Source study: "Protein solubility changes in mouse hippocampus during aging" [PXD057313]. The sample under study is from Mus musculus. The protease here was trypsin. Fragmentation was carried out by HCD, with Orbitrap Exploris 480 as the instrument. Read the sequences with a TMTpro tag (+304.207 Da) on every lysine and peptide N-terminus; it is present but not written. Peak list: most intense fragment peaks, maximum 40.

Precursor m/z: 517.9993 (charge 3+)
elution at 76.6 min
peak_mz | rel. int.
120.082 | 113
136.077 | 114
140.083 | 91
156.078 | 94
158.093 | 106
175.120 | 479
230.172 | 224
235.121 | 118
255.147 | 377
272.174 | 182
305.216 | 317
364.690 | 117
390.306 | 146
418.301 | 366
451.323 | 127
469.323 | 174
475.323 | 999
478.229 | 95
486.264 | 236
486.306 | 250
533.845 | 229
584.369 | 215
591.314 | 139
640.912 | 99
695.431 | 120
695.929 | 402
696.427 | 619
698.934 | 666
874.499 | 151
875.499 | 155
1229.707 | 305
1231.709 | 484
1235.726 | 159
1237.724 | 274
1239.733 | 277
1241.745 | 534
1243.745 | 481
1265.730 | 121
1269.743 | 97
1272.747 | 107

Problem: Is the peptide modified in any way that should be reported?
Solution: No, there is none to report.

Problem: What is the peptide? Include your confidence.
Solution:
#1 SKLETLPR | 0.99

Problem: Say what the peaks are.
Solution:
ion	m/z
y1	175.120
y2-NH3	255.147
whole tag	305.216
y4	486.306
b4++	533.845
b5++	584.369
y2	272.174
b3++	469.323
y1-NH3	158.093
b6++	640.912

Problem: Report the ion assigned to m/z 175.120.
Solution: m/z 175.120 is identified as y1, representing the last residue (R), charge 1+.

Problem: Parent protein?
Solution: GRIP and coiled-coil domain-containing protein 2 (Gcc2, Q8CHG3), residues 19 to 26.